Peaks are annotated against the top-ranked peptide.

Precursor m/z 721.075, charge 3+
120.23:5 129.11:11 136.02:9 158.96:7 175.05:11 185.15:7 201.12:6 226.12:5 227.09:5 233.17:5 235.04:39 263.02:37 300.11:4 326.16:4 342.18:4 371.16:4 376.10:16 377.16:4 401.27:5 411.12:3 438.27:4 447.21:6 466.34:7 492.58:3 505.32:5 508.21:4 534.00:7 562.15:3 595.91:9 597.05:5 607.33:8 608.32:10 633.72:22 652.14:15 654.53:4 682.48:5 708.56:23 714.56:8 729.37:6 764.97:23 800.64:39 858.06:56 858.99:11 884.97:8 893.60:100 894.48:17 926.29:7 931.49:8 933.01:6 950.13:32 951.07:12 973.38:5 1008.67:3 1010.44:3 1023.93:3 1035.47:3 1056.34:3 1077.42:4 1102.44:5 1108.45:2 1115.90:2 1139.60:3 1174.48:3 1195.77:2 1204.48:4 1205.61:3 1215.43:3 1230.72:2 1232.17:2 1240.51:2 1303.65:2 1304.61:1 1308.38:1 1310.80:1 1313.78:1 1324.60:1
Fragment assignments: y1 = 175.05; y3++ = 226.12; y4 = 508.21; y5 = 607.33; y8 = 931.49; y8++ = 466.34; y10++ = 608.32; y11++ = 652.14; y12++ = 708.56; y13++ = 764.97; y14++ = 800.64; y15++ = 858.06; y16++ = 893.60; y16+++ = 595.91; y17++ = 950.13; y17+++ = 633.72; b2 = 263.02; b3 = 376.10; b4 = 447.21; b5 = 562.15; b10 = 1102.44; b11 = 1230.72; a2 = 235.04; imm(Y) = 136.02; b3 13C = 377.16
Interpretation: DFIADAILSRKPQVVGIYR, probability 99%
Mods: none
Bonds covered: 14 of 18
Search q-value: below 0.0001
Precursor neutral mass: 2160.203 Da
Residues whose order the peaks leave open: D1-F2, P12-V14, I17-Y18

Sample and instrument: The enzyme used for digestion was trypsin. These are HCD spectra acquired on Orbitrap Fusion. MS2 resolution: low (0.5 m/z tolerance).